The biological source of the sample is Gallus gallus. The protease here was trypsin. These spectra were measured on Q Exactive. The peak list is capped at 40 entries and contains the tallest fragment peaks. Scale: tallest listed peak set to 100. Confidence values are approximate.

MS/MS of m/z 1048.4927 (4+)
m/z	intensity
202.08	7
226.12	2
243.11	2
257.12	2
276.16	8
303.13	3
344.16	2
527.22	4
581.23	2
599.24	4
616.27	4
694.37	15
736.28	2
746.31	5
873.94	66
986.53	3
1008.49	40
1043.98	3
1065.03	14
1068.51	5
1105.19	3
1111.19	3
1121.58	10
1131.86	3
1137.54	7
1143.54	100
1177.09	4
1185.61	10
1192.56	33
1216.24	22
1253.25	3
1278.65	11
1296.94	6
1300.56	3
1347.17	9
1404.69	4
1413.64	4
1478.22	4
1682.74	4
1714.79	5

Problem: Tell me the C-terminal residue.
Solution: Residue: arginine (R).

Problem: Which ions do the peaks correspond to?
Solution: 276.16: y2 +TR, 986.53: y9, 694.37: y13++, 873.94: y16++ +PFD, 1008.49: y19++ +PGD, 1065.03: y20++ +L, 1121.58: y21++ +I, 1185.61: y22++ +Q, 1278.65: y23++ +W, 1347.17: y24++ +H, 1404.69: y25++ +D, 1478.22: y26++ +F, 1068.51: y28+++ +C(mmts)V, 1111.19: y29+++ +Q, 1143.54: y30+++ +P, 1192.56: y31+++ +F, 1216.24: y32+++ +A, 1296.94: y35+++ +GGQ, 202.08: b2 +SN, 303.13: b3 +T, 616.27: b7, 1177.09: y22-NH3++, 527.22: b6-H2O, 599.24: b7-NH3, 746.31: b8-NH3, 1043.98: p-H2O++++, 226.12: internal-PQ, 243.11: internal-GGQ, 257.12: internal-GQA, 344.16: internal-TGGQ, 736.28: internal-PQC(mmts)VFD

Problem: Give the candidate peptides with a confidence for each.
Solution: SNTGGQAFPQC(mmts)VFDHWQILPGDPFDSASRPSQVVAETR
Chance of being right: 0.99

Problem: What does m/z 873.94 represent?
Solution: The m/z 873.94 peak is y16++, meaning the last 16 residues (PFDSASRPSQVVAETR), charge 2+.

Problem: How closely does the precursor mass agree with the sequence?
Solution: A theoretical m/z of 1048.4916 puts the error at +1.0 ppm.

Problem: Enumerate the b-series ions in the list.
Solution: b2, b3 and b7.